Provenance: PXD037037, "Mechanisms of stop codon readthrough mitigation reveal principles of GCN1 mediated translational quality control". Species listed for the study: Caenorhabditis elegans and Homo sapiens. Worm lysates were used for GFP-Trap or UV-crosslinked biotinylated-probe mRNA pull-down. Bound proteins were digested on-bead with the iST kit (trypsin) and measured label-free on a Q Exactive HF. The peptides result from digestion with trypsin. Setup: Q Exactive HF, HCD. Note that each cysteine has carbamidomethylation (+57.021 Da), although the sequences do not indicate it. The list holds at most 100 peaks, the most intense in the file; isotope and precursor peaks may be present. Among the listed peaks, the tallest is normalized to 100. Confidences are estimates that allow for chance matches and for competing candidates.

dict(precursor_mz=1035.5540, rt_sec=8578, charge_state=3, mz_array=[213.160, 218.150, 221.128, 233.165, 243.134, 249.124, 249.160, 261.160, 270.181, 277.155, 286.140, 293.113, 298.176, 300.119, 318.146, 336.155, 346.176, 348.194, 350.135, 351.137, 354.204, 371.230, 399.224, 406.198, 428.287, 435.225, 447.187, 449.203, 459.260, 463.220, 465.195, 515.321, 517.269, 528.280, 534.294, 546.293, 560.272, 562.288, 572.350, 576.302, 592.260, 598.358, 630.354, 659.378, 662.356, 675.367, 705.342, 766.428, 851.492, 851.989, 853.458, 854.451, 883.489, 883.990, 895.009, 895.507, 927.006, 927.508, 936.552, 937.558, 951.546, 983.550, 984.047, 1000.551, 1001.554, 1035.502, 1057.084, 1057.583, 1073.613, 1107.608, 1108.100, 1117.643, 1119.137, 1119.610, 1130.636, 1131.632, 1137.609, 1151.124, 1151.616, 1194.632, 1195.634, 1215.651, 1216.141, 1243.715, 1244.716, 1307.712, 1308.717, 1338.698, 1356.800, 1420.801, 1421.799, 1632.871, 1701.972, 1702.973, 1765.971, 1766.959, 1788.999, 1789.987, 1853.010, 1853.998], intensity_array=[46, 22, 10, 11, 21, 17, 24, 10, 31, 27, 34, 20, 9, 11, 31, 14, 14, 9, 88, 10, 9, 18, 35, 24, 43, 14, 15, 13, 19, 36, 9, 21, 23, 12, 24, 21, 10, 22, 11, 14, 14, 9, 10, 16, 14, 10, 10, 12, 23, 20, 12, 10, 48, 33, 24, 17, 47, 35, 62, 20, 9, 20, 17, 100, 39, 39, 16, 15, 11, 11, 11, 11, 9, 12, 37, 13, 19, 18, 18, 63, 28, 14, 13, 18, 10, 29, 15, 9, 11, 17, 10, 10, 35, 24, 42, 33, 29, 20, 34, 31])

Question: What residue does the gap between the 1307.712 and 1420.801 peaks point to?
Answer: The spacing comes out at 113.089. That corresponds to leucine or isoleucine (L/I), residue mass 113.084.

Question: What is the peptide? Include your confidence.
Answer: {"LVGEYLESTFISPTFLIGHPQIM[Oxidation]SPLAK": "99%"}

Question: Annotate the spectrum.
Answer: y2+ +AK (218.150), y4+ +PL (428.287), y5+ +S (515.321), y6+ +M[Oxidation] (662.356), y9+ +PQI (1000.551), y10+ +H (1137.609), y11+ +G (1194.632), y12+ +I (1307.712), y13+ +L (1420.801), y16+ +PTF (1765.971), y16++ (883.489), y17+ +S (1853.010), y17++ (927.006), y18++ +I (983.550), y19++ +F (1057.084), y20++ +T (1107.608), y21++ +S (1151.124), y22++ +E (1215.651), b2+ +LV (213.160), b3+ +G (270.181), b4+ +E (399.224), b5+ +Y (562.288), b6+ +L (675.367), y5-H2O++ (249.160), y6-CH4SO+ (598.358), y9-CH4SO+ (936.552), y10-CH4SO+ (1073.613), y10-H2O+ (1119.610), y11-CH4SO+ (1130.636), y12-CH4SO+ (1243.715), y13-CH4SO+ (1356.800), y16-CH4SO+ (1701.972), y16-CH4SO++ (851.492), y17-CH4SO+ (1788.999), y17-CH4SO++ (895.009), y18-CH4SO++ (951.546), a4+ (371.230), a5+ (534.294), internal TF-CO (221.128), internal FI-CO (233.165), internal LE (243.134), internal TF (249.124), internal FI (261.160), internal YL (277.155), internal VGE (286.140), internal EY (293.113), internal ISP (298.176), internal STF-H2O (318.146), internal STF (336.155), internal PTF (346.176), internal FIS (348.194), internal GEY (350.135), internal EYL (406.198), internal VGEY (449.203), internal PTFL (459.260), internal GEYL (463.220), internal GEY M+1 (351.137), y16-CH4SO++ M+1 (851.989), y16++ M+1 (883.990), y17-CH4SO++ M+1 (895.507), y17++ M+1 (927.508), y9-CH4SO+ M+1 (937.558), y18++ M+1 (984.047), y9+ M+1 (1001.554), y19++ M+1 (1057.583), y11-CH4SO+ M+1 (1131.632), y21++ M+1 (1151.616), y11+ M+1 (1195.634), y12-CH4SO+ M+1 (1244.716), y12+ M+1 (1308.717), y13+ M+1 (1421.799), y16-CH4SO+ M+1 (1702.973), y17-CH4SO+ M+1 (1789.987), y17+ M+1 (1853.998)

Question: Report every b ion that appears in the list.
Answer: b2, b3, b4, b5 and b6.

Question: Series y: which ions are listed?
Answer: y2, y4, y5, y6, y9, y10, y11, y12, y13, y16, y17, y18, y19, y20, y21 and y22.

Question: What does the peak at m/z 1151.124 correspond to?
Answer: For m/z 1151.124, the assignment is y21++: the last 21 residues (STFISPTFLIGHPQIMSPLAK), charge 2+.

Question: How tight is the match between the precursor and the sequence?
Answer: Theoretical m/z 1035.5507; mass error +3.1 ppm.